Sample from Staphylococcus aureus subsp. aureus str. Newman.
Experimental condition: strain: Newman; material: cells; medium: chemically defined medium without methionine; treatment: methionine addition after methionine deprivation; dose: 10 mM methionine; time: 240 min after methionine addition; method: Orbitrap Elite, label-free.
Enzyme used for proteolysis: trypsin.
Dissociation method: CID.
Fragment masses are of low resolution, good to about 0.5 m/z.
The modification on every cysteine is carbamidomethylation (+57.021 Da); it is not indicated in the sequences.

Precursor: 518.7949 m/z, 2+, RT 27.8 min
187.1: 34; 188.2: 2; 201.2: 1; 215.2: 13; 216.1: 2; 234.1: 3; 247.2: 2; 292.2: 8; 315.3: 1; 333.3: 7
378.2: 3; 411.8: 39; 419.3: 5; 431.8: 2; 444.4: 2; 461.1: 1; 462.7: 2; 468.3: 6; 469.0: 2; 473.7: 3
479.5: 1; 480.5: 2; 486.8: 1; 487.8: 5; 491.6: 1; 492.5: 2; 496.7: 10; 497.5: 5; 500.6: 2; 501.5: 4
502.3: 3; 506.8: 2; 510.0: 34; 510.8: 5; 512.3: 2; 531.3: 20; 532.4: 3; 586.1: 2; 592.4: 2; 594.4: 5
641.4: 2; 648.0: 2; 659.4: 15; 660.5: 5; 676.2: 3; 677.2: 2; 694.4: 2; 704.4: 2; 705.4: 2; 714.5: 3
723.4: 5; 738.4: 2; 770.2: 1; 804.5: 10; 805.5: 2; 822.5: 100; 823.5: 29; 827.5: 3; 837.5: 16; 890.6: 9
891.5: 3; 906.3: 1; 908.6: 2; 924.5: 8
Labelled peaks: 822.5 y6, 411.8 y6^2+, 187.1 a2, 510.0 precursor-H2O^2+, 823.5 y6 isotope, 531.3 y4, 659.4 y5, 215.2 b2, 804.5 y6-H2O, 890.6 b7, 333.3 y2, 468.3 y7^2+, 660.5 y5 isotope, 532.4 y4 isotope, 378.2 b3, 891.5 b7 isotope, 641.4 y5-H2O, 704.4 b6
Top candidate: TIYKPTWK
Estimated confidence: high, 99%
PTMs: none | Matched intensity: 70% | Bond coverage: 6 of 7 | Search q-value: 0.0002 | Protein: N-acetylmuramoyl-L-alanine amidase domain protein (NWMN_2543, A0A0H3KJ61) | Protein's organism: Staphylococcus aureus | Measured neutral mass: 1035.575 Da